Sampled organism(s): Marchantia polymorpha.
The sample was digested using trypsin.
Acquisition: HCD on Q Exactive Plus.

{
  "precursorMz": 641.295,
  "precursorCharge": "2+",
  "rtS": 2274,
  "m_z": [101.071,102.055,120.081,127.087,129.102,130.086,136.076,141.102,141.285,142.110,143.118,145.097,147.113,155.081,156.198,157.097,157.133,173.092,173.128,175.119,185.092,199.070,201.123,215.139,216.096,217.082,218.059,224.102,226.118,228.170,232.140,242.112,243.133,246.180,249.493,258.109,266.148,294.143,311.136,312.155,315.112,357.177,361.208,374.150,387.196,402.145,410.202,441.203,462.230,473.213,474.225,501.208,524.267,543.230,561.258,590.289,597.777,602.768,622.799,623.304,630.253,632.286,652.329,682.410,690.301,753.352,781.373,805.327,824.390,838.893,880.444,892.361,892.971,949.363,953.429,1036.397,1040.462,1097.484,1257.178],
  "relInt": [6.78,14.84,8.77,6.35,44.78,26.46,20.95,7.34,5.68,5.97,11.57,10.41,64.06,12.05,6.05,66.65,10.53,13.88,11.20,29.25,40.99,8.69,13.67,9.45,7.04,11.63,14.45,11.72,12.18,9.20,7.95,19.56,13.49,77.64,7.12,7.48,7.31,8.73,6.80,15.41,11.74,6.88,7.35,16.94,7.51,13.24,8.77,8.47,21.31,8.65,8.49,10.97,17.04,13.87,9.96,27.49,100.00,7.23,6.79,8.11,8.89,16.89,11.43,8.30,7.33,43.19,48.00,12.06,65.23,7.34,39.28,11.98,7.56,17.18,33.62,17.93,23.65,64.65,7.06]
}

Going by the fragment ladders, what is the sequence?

Given a precursor m/z of 641.295 and a charge of 2+, the neutral mass equals 1280.575 Da.

y ladder, read from the C-terminal end, beginning with water plus a proton (19.018):
y1 147.113: +128.095 = K
y2 246.180: +99.067 = V
y3 361.208: +115.028 = D
y4 524.267: +163.059 = Y
y5 652.329: +128.062 = Q
y6 781.373: +129.044 = E
y7 880.444: +99.071 = V
y8 1040.462: +160.018 = C(+57.02)
y9 1097.484: +57.022 = G
Final y -> MH+: 184.10 = tentatively P + S, order unknown

b ions in order from the N-terminus, measured from a proton (1.007):
b2 185.092: +184.085 = tentatively P + S, order unknown
b3 242.112: +57.020 = G
b4 402.145: +160.033 = C(+57.02)
b5 501.208: +99.063 = V
b6 630.253: +129.045 = E
b(n) 1036.397: +406.144 = a stretch of undetermined residues
Final b -> MH+ less water: 227.18 = tentatively K + V, order unknown

Putting the steps together: [184.085 Da]GC[+57.0215]VEQYDVK. This is not a full sequence.

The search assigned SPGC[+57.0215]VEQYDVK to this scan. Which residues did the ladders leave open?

SP accounts for the 184.085 gap (calc. 184.085).
The whole peptide comes to 1280.571 Da, against 1280.575 measured.

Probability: 0.99
Ion assignments: imm Q 101.071 | imm E 102.055 | PG-28 internal 127.087 | y1-18 129.102 | y1-17 130.086 | imm Y 136.076 | y1 147.113 | PG internal 155.081 | a2 157.097 | b2 185.092 | GC[+57.0215] internal 218.059 | b3-18 224.102 | y2-18 228.170 | b3 242.112 | y2 246.180 | EQ internal 258.109 | PGC[+57.0215] internal 315.112 | VEQ internal 357.177 | y3 361.208 | a4 374.150 | b4 402.145 | a5 473.213 | b5 501.208 | y4 524.267 | y10^2 597.777 | b6 630.253 | p-18^2 632.286 | y5 652.329 | y6 781.373 | y7 880.444 | b9 1036.397 | y8 1040.462 | y9 1097.484